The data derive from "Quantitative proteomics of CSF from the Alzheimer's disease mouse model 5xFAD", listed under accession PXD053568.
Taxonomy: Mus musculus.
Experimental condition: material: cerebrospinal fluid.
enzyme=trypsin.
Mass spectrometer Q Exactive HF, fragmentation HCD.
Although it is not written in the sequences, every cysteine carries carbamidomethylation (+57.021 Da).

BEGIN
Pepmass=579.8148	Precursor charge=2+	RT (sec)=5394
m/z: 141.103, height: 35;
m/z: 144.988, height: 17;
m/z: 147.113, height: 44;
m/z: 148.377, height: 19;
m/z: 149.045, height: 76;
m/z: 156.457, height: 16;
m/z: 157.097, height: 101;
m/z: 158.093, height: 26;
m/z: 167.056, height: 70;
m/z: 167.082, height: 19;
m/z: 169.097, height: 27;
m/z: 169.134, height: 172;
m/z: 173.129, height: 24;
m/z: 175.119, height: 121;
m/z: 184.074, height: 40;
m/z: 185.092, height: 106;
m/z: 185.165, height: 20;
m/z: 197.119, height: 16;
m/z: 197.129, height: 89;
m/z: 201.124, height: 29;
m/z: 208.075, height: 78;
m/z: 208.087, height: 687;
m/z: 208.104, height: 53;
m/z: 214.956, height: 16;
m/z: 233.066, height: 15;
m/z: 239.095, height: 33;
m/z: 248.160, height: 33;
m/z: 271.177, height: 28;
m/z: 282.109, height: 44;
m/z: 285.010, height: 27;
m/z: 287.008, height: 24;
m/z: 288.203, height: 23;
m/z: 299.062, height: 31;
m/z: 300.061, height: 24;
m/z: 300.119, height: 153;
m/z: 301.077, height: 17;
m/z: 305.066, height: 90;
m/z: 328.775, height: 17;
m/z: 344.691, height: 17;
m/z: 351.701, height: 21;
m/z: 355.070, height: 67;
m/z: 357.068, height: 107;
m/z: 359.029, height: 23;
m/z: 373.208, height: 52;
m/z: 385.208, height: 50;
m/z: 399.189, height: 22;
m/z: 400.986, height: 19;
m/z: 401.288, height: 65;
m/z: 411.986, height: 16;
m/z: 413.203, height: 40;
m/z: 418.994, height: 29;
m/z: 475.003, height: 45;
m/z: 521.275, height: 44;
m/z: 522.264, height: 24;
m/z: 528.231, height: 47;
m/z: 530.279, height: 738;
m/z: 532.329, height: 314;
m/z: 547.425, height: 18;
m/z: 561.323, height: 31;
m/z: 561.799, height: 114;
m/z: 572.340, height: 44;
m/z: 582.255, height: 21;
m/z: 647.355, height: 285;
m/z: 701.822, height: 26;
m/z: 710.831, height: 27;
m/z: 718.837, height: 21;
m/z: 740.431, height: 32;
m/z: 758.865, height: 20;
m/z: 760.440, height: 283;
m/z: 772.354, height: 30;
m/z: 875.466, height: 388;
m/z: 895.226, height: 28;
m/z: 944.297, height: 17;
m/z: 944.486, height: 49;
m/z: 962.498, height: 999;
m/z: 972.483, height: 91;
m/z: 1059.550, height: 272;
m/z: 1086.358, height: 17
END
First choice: VPSDLDMLLR
Probability: 99%
PTMs: none; Molecular formula: C50H87N13O16S; Precursor error: +3.1 ppm; Protein match: Phospholipid transfer protein (Pltp, P55065); Protein's organism: Mus musculus; Observed mass: 1157.615 Da; Residues the ladder does not order: none
Ion assignments:
962.498 y8
530.279 y9++
875.466 y7
532.329 y4
647.355 y5
760.440 y6
1059.550 y9
169.134 a2
300.119 int PSD
175.119 y1
185.092 int PS
157.097 int PS-CO
197.129 b2
401.288 y3
944.486 y8-H2O
528.231 int PSDLD
521.275 y9-H2O++
282.109 int PSD-H2O
413.203 int PSDL
271.177 y2-NH3
158.093 y1-NH3
288.203 y2
399.189 b4
167.082 int PS-H2O